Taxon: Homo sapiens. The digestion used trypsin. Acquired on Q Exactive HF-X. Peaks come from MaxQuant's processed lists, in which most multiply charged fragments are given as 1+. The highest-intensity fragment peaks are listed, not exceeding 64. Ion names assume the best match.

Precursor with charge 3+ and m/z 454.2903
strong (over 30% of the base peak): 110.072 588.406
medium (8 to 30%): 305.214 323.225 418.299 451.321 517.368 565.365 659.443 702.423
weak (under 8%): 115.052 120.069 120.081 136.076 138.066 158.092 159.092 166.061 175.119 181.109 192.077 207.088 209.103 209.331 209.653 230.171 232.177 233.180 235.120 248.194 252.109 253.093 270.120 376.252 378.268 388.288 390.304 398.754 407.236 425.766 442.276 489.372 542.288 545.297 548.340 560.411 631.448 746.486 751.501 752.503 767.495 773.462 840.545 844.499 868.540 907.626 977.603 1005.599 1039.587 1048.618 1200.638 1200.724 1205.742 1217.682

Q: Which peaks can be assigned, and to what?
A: 110.072 Imm-H, 588.406 b3, 659.443 b4, 565.365 y2, 517.368 b2, 418.299 b1, 305.214 tag ion, 451.321 y1, 702.423 y3, 390.304 a1, 252.109 int HN, 209.103 int AH, 548.340 y2-NH3, 773.462 y4, 181.109 int AH-CO, 631.448 a4, 844.499 y5, 560.411 a3, 398.754 b5^2, 489.372 a2

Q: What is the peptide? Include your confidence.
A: [TMTpro]-IVAAHNK[TMTpro] (confidence 99%)

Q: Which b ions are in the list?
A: b1, b2, b3, b4 and b5.

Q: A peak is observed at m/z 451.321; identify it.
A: Peak m/z 451.321 -> y1: the last residue (K), charge 1+.

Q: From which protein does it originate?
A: Small ribosomal subunit protein bS16m (MRPS16, Q9Y3D3), residues 34 to 40.

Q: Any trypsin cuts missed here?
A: It has none.